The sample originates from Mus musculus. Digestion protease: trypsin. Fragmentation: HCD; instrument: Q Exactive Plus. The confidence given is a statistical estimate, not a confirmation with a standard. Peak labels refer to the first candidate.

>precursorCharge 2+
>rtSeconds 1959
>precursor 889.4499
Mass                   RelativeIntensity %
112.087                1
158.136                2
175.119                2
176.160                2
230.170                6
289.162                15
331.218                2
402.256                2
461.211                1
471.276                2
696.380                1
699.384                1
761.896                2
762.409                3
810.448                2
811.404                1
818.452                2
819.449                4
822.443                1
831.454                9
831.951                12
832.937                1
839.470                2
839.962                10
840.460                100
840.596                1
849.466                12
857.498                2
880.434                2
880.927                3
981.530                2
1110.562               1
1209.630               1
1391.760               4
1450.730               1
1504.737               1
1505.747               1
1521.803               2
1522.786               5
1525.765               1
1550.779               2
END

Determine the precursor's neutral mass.
Computed: 1776.885 Da. Method: (m/z − 1.00728) × 2.

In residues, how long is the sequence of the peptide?
Residues: 12.

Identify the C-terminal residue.
It is arginine (R).

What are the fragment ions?
* 175.119 = y1 +R
* 289.162 = y3 +GG
* 461.211 = y5 +GD
* 981.530 = y7 +YK(+229.16)
* 331.218 = b1 +(+229.16)-T
* 402.256 = b2 +A
* 471.276 = b3-H3PO4
* 699.384 = b5-H3PO4
* 1391.760 = b9-H3PO4
* 696.380 = b9-H3PO4^2
* 840.460 = precursor-H3PO4^2
* 880.434 = precursor-H2O^2
* 880.927 = precursor-NH3^2
* 112.087 = imm R-NH3
* 230.170 = intact tag

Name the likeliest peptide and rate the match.
  (+229.16)-TAS(+79.97)VEYK(+229.16)GDGGR 99%

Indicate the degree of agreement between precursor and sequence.
Using the theoretical m/z of 889.4479, one obtains an error of +2.2 ppm.

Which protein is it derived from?
Sphingomyelin phosphodiesterase 3 (Smpd3, Q9JJY3), residues 206 to 217.

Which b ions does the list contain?
b1 and b2.

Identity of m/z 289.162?
That peak, m/z 289.162, is y3: the last 3 residues (GGR), charge 1+.